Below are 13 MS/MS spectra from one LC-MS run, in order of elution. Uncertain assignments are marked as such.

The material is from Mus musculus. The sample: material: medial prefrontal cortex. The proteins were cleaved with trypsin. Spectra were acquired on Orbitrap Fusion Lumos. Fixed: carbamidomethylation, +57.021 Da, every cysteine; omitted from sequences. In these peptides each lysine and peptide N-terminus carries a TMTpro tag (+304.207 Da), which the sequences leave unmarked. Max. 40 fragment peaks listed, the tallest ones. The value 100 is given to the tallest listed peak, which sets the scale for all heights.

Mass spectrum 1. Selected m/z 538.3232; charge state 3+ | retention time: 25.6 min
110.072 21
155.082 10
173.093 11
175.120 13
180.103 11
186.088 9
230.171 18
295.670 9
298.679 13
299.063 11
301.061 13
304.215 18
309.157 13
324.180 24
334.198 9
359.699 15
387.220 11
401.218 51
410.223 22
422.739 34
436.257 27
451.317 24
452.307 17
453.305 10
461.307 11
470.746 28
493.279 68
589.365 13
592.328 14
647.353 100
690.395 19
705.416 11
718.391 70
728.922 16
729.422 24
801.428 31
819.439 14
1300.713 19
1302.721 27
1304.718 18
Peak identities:
175.120 → y1
304.215 → y2^2
592.328 → b3
705.416 → b4
Best hit: ASELVSDKR (0.90)
Elemental formula: C57[13C]14H123N15[15N]4O22
Intensity explained: 6%
Protein's organism: Mus musculus

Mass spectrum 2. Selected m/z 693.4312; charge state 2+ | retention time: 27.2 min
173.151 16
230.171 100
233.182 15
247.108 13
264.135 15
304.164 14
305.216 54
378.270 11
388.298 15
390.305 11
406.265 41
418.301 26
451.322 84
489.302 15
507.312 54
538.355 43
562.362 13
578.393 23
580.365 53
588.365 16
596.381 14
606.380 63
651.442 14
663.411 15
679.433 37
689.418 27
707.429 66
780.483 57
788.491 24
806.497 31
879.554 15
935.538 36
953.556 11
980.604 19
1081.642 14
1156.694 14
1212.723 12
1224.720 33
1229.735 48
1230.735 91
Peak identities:
451.322 → y1
580.365 → y2
679.433 → y3
780.483 → y4
879.554 → y5
980.604 → y6
406.265 → b1
507.312 → b2
606.380 → b3
707.429 → b4
806.497 → b5
935.538 → b6
489.302 → b2-18
588.365 → b3-18
689.418 → b4-18
788.491 → b5-18
378.270 → a1
578.393 → a3
305.216 → tag ion
Best hit: TTVTVEK (0.99)
Elemental formula: C49[13C]14H110N10[15N]4O19
Intensity explained: 57%
Protein's organism: Mus musculus

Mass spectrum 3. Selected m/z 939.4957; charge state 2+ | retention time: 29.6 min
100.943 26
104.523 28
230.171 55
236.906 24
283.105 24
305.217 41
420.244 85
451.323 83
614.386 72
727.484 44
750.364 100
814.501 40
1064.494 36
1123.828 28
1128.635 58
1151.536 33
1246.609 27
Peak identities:
451.323 → y1
614.386 → y2
727.484 → y3
814.501 → y4
1128.635 → y7
420.244 → b1
750.364 → b5
1064.494 → b8
1151.536 → b9
1246.609 → b10-18
305.217 → tag ion
Best hit: DTGGDGQESLYK (0.99)
Elemental formula: C68[13C]14H130N16[15N]4O29
Intensity explained: 77%
Protein's organism: Mus musculus

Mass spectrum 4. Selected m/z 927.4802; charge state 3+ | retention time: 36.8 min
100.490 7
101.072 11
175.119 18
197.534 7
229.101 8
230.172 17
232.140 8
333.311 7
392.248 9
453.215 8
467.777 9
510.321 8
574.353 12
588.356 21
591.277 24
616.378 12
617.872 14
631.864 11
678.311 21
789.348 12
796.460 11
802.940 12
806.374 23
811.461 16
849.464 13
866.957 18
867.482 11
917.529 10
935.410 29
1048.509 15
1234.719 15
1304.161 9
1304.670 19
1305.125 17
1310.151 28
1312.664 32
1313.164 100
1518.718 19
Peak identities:
175.119 → y1
232.140 → y2
591.277 → y5
678.311 → y6
806.374 → y7
935.410 → y8
1048.509 → y9
1518.718 → y14
467.777 → b6^2
588.356 → b8^2
631.864 → b9^2
802.940 → b13^2
866.957 → b14^2
789.348 → y7-17
616.378 → b3-17
917.529 → b6-17
229.101 → internal PM
101.072 → immonium Q
Best hit: TARPFGIQSPGTSQIEQSPMMGR (0.99)
Elemental formula: C112[13C]7H195N33[15N]2O37S2
Intensity explained: 44%
Protein's organism: Mus musculus

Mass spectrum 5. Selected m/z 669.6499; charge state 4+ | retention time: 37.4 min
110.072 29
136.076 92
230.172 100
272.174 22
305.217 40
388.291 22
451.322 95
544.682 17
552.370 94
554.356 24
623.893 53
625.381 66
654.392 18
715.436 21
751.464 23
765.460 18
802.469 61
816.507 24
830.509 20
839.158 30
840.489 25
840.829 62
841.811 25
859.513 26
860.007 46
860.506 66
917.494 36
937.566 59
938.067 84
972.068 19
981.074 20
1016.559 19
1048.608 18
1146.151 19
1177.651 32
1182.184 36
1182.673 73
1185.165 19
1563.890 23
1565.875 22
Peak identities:
451.322 → y1
552.370 → y2
715.436 → y3
802.469 → y4
917.494 → y5
1016.559 → y6
554.356 → b4^2
830.509 → b8^2
937.566 → b10^2
625.381 → b10^3
981.074 → b11^2
654.392 → b11^3
623.893 → b5-17^2
765.460 → b7-17^2
972.068 → b11-18^2
136.076 → immonium Y
305.217 → tag ion
938.067 → b10^2 iso1
Best hit: KLQERPWLVDSYTK (0.99)
Elemental formula: C105[13C]21H202N24[15N]6O32
Intensity explained: 52%
Protein's organism: Mus musculus

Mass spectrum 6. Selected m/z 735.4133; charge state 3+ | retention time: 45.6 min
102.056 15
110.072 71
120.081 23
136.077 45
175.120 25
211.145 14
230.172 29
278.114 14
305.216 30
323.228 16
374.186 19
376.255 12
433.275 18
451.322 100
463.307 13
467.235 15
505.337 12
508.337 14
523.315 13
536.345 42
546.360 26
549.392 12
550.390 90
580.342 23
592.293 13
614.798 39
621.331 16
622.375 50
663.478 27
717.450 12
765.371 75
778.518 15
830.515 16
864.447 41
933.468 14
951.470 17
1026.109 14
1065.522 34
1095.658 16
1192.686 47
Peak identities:
451.322 → y1
550.390 → y2
663.478 → y3
765.371 → b6
864.447 → b7
951.470 → b8
1065.522 → b9
933.468 → b8-18
102.056 → immonium E
136.077 → immonium Y
305.216 → tag ion
Best hit: SDGGSGVSNYAELIVK (0.90)
Elemental formula: C84[13C]14H160N20[15N]4O32
Intensity explained: 43%
Protein's organism: Mus musculus

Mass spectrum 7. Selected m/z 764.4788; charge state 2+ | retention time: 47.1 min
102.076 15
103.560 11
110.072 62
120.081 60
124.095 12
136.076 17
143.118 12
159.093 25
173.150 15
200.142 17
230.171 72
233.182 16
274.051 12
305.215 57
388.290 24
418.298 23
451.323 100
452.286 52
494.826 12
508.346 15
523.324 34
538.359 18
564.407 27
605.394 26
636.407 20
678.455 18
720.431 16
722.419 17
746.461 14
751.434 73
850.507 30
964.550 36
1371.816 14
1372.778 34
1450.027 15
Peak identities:
451.323 → y1
564.407 → y2
678.455 → y3
452.286 → b1
523.324 → b2
636.407 → b3
751.434 → b4
850.507 → b5
964.550 → b6
120.081 → immonium F
305.215 → tag ion
Best hit: FALDVNIK (0.99)
Elemental formula: C59[13C]14H120N12[15N]4O18
Intensity explained: 50%
Protein's organism: Mus musculus

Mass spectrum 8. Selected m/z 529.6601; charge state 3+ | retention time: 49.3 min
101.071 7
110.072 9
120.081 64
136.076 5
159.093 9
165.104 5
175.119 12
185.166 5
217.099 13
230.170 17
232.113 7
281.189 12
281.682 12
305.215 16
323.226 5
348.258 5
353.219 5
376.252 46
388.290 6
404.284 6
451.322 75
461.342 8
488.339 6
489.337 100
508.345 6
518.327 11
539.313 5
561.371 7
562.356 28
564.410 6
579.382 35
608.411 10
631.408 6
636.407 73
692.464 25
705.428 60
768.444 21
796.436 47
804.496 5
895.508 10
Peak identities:
451.322 → y1
579.382 → y2
692.464 → y3
376.252 → b1
489.337 → b2
636.407 → b3
796.436 → b4
895.508 → b5
561.371 → y2-18
562.356 → y2-17
281.682 → y2-17^2
348.258 → a1
461.342 → a2
608.411 → a3
768.444 → a4
101.071 → immonium Q
120.081 → immonium F
305.215 → tag ion
Best hit: ALFCVLQK (0.99)
Elemental formula: C61[13C]14H125N13[15N]4O17S
Intensity explained: 73%
Protein's organism: Mus musculus

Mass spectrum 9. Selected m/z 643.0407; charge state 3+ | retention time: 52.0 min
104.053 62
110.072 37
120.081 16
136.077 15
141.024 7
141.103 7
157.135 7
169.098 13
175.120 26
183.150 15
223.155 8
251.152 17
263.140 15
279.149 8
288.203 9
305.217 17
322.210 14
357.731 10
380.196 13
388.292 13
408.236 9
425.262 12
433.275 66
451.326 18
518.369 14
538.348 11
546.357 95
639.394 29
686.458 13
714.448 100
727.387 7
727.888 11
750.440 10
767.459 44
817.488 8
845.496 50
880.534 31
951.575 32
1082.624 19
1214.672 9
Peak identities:
175.120 → y1
288.203 → y2
425.262 → y3
538.348 → y4
639.394 → y5
767.459 → y6
880.534 → y7
951.575 → y8
1082.624 → y9
433.275 → b1
546.357 → b2
714.448 → b4
845.496 → b5
408.236 → y3-17
518.369 → a2
686.458 → a4
141.103 → internal PA-28
169.098 → internal PA
223.155 → internal LH-28
251.152 → internal LH
104.053 → immonium M
110.072 → immonium H
305.217 → tag ion
Best hit: QLPAMMALQTLHLR (0.99)
Elemental formula: C79[13C]7H148N22[15N]2O21S2
Intensity explained: 79%
Protein's organism: Mus musculus

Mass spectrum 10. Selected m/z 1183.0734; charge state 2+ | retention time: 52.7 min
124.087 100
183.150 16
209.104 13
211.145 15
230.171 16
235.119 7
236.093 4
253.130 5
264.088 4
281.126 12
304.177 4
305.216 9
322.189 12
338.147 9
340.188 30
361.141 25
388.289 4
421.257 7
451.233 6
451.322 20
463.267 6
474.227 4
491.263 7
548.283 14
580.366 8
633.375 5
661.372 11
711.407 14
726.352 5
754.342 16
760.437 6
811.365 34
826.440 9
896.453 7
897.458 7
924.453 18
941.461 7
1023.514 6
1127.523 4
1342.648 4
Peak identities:
451.322 → y1
580.366 → y2
711.407 → y3
826.440 → y4
305.216 → tag ion
Best hit: AAM[Oxidation]EEQLGTCQDMEK (0.90)
Elemental formula: C84[13C]14H163N21[15N]4O35S3
Intensity explained: 12%
Protein's organism: Mus musculus

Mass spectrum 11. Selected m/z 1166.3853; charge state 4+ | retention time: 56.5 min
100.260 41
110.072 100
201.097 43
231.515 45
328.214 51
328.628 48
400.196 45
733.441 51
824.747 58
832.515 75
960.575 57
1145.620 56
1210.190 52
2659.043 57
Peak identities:
1145.620 → y10
733.441 → b4
832.515 → b5
960.575 → b6
400.196 → internal YHV
110.072 → immonium H
Best hit: SVELVQQVDEDDAIYHVISPALSGNTKPQDFVILASR (0.60); alternatively none of these (0.40)

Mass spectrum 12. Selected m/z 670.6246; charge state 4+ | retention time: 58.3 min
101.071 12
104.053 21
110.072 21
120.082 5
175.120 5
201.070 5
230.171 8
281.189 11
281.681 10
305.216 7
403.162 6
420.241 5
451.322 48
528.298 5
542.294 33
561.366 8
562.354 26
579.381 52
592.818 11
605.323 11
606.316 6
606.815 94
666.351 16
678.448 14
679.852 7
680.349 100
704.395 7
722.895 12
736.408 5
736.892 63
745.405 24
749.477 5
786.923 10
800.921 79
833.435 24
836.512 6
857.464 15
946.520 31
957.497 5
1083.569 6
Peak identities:
451.322 → y1
579.381 → y2
678.448 → y3
749.477 → y4
836.512 → y5
606.316 → b8^2
679.852 → b9^2
736.408 → b10^2
561.366 → y2-18
562.354 → y2-17
281.681 → y2-17^2
957.497 → b14-17^2
101.071 → immonium Q
104.053 → immonium M
110.072 → immonium H
120.082 → immonium F
305.216 → tag ion
Best hit: NGQVELHEFLQLMSAVQK (0.90)
Elemental formula: C107[13C]14H197N27[15N]4O34S
Intensity explained: 31%
Protein's organism: Mus musculus

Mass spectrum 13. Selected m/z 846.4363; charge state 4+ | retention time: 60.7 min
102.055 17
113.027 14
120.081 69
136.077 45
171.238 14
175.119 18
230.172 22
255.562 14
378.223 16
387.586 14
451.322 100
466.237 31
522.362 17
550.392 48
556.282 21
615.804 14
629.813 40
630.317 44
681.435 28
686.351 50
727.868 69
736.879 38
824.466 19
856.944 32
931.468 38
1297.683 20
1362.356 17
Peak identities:
451.322 → y1
550.392 → y2
681.435 → y3
931.468 → b6
466.237 → b6^2
629.813 → b9^2
686.351 → b10^2
736.879 → b11^2
556.282 → b8-18^2
727.868 → b11-18^2
102.055 → immonium E
120.081 → immonium F
136.077 → immonium Y
630.317 → b9^2 iso1
Best hit: AMTHADPTELTLSGLEAFSFDYMVK (0.90)
Elemental formula: C140[13C]14H238N30[15N]4O46S2
Intensity explained: 74%
Protein's organism: Mus musculus